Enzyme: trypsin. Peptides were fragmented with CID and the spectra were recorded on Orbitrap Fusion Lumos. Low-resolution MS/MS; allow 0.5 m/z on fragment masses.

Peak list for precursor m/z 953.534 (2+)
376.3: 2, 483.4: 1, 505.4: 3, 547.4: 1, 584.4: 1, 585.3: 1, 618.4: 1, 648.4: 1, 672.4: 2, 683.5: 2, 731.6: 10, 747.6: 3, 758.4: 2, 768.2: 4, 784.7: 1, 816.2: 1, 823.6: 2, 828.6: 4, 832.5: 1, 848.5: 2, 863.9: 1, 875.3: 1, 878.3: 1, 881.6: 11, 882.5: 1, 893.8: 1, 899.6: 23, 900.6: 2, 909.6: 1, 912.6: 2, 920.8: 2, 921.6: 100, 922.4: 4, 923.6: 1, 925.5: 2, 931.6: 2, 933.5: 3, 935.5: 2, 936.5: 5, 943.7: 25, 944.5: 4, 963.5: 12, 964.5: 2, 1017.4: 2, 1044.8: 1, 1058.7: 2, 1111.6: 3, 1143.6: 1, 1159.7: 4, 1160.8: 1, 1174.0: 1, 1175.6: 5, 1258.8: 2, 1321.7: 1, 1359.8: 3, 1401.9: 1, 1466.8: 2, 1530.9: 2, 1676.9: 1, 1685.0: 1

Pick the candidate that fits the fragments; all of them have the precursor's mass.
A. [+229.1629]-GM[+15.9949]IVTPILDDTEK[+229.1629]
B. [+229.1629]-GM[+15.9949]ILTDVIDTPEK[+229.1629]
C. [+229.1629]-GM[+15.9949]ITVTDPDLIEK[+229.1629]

(C)

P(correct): 0.99
Ions assigned: y1 376.3, y2 505.4, y4 731.6, b5 747.6, y5-H2O 828.6, b6 848.5, y6 943.7, b7 963.5, b7 M+1 964.5, y7 1058.7, y8 1159.7, y8 M+1 1160.8, b9 1175.6, y10 1359.8, b12 1530.9